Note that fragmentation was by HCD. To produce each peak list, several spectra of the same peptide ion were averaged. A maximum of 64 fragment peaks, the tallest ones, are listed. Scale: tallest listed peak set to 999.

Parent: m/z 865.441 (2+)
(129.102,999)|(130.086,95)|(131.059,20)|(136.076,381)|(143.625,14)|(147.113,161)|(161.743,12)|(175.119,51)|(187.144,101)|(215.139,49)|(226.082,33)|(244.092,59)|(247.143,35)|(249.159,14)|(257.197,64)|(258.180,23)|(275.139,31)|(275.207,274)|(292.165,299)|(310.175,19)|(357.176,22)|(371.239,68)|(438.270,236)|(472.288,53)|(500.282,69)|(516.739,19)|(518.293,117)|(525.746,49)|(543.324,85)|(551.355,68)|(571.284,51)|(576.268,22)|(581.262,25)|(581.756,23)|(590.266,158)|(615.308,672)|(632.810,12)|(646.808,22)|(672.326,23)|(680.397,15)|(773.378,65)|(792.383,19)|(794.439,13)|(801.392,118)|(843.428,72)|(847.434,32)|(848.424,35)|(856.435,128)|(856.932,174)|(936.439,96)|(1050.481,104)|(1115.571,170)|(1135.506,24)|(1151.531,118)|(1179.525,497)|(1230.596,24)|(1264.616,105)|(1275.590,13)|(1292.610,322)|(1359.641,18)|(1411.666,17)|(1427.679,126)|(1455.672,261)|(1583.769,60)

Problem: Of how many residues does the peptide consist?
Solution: It contains 14 residues.

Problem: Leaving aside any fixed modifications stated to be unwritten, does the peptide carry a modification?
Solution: Yep: deamidation on N5.

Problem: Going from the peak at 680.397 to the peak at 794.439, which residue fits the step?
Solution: The match is asparagine (N): gap 114.042, residue mass 114.043.

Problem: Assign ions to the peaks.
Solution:
129.102  y1-18
615.308  b5
1179.525  b10
136.076  imm. Y
1292.610  b11
292.165  int(YK)
275.207  y2
1455.672  b12
438.270  y3
856.932  parent-17^2
1115.571  y9
147.113  y1
590.266  b10^2
856.435  parent-18^2
1427.679  a12
1151.531  a10
1264.616  a11
1050.481  b9
187.144  a2
936.439  b8
130.086  y1-17
500.282  b4
551.355  y4
371.239  b3
773.378  b7
257.197  y2-18
1583.769  b13
244.092  int(NE)
472.288  a4
215.139  b2
525.746  b9^2
226.082  int(NE-18)
581.262  b10-18^2
1230.596  y10
258.180  y2-17
672.326  b6
581.756  b10-17^2
646.808  b11^2
357.176  int(NEI)
792.383  b13^2
516.739  b9-18^2
1359.641  y11
680.397  y5
1275.590  b11-17
794.439  y6

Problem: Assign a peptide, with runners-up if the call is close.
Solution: TLREN[Deamidated]GTYNEIYKK, confident, 99%

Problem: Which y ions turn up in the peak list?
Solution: y1, y2, y3, y4, y5, y6, y9, y10 and y11.